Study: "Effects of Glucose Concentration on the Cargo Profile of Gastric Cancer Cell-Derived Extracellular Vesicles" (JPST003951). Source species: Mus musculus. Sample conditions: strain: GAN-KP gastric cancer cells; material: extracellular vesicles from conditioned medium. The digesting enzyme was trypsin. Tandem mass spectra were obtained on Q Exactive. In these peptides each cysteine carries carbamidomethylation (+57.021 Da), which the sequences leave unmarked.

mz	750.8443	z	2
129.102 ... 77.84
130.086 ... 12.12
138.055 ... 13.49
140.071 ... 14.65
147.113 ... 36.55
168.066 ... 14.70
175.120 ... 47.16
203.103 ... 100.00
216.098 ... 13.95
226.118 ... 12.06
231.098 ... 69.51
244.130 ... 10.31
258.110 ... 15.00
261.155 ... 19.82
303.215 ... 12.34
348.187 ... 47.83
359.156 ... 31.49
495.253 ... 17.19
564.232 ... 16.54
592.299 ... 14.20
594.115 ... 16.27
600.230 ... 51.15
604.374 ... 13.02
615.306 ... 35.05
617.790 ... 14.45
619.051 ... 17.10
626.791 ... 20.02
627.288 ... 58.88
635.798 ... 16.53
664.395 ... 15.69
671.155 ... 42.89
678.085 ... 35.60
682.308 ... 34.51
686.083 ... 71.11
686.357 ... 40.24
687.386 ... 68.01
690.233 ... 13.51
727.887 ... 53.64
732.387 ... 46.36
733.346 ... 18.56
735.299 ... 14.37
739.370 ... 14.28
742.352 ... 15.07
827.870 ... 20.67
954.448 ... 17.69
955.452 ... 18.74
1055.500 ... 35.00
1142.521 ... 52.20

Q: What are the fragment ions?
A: 147.113 = y1, 261.155 = y2, 348.187 = y3, 495.253 = y4, 954.448 = y8, 1055.500 = y9, 1142.521 = y10, 635.798 = y11(2+), 231.098 = b2, 359.156 = b3, 129.102 = y1-18, 130.086 = y1-17, 244.130 = y2-17, 626.791 = y11-18(2+), 627.288 = y11-17(2+), 203.103 = a2, 955.452 = y8+i

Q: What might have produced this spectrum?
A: TEQSTSEDKFSNK
Posterior probability: 99%